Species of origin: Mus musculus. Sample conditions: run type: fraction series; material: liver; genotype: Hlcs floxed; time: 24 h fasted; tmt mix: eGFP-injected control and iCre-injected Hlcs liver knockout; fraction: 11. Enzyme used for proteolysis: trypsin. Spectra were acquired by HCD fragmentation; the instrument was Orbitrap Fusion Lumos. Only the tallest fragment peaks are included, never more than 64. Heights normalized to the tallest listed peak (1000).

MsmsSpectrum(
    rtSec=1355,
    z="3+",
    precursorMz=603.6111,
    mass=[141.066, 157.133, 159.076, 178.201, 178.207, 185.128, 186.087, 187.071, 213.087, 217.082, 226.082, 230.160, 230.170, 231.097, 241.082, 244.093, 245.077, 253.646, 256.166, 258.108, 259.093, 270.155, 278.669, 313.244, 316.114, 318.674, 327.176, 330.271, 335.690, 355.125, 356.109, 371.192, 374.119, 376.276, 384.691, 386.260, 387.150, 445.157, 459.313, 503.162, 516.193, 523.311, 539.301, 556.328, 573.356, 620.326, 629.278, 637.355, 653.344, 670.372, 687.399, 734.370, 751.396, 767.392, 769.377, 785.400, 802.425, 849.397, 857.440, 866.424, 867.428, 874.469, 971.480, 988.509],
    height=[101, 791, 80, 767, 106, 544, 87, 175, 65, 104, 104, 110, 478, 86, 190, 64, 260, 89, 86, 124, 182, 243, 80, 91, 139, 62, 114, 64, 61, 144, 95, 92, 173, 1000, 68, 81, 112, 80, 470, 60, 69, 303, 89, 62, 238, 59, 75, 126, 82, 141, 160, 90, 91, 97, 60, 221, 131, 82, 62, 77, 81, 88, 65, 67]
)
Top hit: LAADEEENADNNM[Oxidation]K[TMT6plex] [high]
Modified residues: oxidation on M13 and a TMT 6/10/11-plex tag on K14
Chemical formula: C69[13C]4H118N19[15N]O31S
Calculated monoisotopic mass: 1807.8097 Da
Matched intensity: 56%
Source protein: Transferrin receptor protein 1 (Tfrc, Q62351)
Protein positions: 40-53
Species: Mus musculus
Neutral mass: 1807.811 Da
Residues the ladder does not order: L1-A2, E7-A9
Fragment annotation: y1 (376.276) | y2 (523.311) | y3 (637.355) | y4 (751.396) | y5 (866.424) | b2 (185.128) | b3 (256.166) | b4 (371.192) | b6 (629.278) | y2-CH4SO (459.313) | y2-NH3 2+ (253.646) | y3-CH4SO (573.356) | y3-NH3 (620.326) | y4-CH4SO (687.399) | y4-NH3 (734.370) | y5-CH4SO (802.425) | y5-NH3 (849.397) | a2 (157.133) | int(AAD) (258.108) | int(ADE) (316.114) | int(DEE-H2O) (356.109) | int(DEE) (374.119) | int(AADE) (387.150) | int(ADEE) (445.157) | int(DEEE) (503.162) | whole tag (230.170) | y5 isotope (867.428)